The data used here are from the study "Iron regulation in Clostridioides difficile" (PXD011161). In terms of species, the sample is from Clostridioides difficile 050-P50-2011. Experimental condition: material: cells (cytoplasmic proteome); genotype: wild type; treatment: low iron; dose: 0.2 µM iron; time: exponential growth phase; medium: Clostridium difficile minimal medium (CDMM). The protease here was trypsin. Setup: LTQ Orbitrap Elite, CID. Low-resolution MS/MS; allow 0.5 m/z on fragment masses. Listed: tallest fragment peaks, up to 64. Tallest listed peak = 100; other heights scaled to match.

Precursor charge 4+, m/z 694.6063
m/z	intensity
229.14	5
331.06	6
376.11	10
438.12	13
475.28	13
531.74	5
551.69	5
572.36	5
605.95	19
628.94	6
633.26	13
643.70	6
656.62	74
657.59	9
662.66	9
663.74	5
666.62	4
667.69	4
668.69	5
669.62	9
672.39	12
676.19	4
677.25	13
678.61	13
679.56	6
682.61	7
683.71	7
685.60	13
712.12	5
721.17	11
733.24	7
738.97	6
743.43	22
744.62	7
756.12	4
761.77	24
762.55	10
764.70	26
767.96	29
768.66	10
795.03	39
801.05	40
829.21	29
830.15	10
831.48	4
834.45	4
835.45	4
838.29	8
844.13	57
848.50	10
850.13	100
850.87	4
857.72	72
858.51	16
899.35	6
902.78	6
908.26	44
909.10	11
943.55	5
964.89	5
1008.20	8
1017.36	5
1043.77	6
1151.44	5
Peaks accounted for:
- y7, 743.43
- y12 2+, 656.62
- y13 2+ +E, 721.17
- y14 2+ +S, 764.70
- y16 2+ +GE, 857.72
- y17 2+ +T, 908.26
- y17 3+, 605.95
- y20 2+ +ASL, 1043.77
- y22 2+ +SQ, 1151.44
- y22 3+, 767.96
- y23 3+ +V, 801.05
- y24 3+ +F, 850.13
- b2 +DL, 229.14
- b3 +F, 376.11
- b4 +V, 475.28
- b8, 848.50
- b16 2+, 838.29
- b8-NH3, 831.48
- b9-H2O, 943.55
- b6-H2O or y19 3+, 672.39
- y15 2+ or b16-H2O 2+, 829.21
- y8 or y24-H2O 3+, 844.13
- y7 isotope, 744.62
Putative peptide: DLFVSQASLTGESEPIEKTPNVSAQK (99%)
Mods: none
Bond coverage: 12 of 25
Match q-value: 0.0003
Observed mass: 2774.396 Da